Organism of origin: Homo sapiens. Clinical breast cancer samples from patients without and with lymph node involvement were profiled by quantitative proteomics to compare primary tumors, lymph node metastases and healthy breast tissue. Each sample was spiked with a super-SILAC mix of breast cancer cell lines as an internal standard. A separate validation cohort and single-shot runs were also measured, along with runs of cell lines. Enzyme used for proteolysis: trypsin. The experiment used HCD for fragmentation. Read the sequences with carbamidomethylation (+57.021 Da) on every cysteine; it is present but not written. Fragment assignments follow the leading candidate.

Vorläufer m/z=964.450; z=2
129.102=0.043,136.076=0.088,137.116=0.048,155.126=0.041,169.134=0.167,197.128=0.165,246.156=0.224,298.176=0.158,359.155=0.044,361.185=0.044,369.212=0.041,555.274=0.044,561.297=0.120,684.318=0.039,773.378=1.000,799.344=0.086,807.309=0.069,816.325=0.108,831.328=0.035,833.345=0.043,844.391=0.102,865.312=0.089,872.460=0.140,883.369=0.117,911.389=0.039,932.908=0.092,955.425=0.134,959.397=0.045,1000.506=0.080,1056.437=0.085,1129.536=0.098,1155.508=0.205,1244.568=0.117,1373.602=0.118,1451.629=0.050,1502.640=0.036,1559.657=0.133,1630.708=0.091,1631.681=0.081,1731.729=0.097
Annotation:
246.156,y2
361.185,y3
561.297,y5
773.378,y7
872.460,y8
1000.506,y9
1129.536,y10
1244.568,y11
1373.602,y12
1502.640,y13
1559.657,y14
1630.708,y15
197.128,b2
298.176,b3
369.212,b4
555.274,b6
684.318,b7
799.344,b8
1056.437,b10
1155.508,b11
169.134,a2
955.425,precursor-H2O 2+
359.155,internal-TAGE
Likeliest peptide: PVTAGEEDEQVPDSIDAR
Match probability: 99%
Chemical formula: C79H126N22O34
Calculated mass: 1926.8807 Da
Share of listed intensity explained: 74%
Bond coverage: 13 of 17
From protein: Cytosolic iron-sulfur assembly component 2B (CIAO2B, Q9Y3D0)
Location: 27-44
Measured neutral mass: 1926.885 Da